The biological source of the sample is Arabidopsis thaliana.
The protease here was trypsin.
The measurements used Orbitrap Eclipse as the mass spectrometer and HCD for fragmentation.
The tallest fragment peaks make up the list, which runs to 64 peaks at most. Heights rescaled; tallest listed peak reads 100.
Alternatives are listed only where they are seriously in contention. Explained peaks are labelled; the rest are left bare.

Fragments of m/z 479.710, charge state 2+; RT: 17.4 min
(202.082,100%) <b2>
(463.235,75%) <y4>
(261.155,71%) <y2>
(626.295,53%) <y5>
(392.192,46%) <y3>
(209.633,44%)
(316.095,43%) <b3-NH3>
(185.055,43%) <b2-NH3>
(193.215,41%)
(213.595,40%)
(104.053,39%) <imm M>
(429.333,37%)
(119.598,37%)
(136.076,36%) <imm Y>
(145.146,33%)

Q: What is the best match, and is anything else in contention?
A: SNMYAMNK - 0.99